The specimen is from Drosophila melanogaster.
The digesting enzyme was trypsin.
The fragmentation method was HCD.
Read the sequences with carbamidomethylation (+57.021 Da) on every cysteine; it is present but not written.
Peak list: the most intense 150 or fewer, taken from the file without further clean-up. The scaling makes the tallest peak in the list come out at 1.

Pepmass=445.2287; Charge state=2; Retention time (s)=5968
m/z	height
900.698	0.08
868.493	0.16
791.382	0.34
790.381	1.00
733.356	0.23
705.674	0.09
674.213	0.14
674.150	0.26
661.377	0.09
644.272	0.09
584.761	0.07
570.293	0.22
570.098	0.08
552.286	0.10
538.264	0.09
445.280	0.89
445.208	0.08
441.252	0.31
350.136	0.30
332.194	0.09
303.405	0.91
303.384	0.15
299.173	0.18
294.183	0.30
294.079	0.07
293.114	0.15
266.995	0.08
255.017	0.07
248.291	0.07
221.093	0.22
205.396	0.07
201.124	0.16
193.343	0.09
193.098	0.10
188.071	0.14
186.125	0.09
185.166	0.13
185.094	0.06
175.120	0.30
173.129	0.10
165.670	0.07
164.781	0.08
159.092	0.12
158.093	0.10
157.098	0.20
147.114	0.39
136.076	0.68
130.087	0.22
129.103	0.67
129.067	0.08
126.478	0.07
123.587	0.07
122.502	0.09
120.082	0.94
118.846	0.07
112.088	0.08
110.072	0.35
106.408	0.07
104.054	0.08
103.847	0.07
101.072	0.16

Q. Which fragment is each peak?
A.
- y1 +K, 147.114
- y2 +F, 294.183
- y3 +F, 441.252
- y4 +E, 570.293
- y5 +Y, 733.356
- y6 +G, 790.381
- b2 +VG, 157.098
- y1-NH3, 130.087
- y4-H2O, 552.286
- a2, 129.103
- internal GY-CO, 193.098
- internal GY, 221.093
- internal YE, 293.114
- internal GYE, 350.136
- imm. F, 120.082
- imm. Y, 136.076
- y6 isotope, 791.382

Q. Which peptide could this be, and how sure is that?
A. VGYEFFK, probability 99%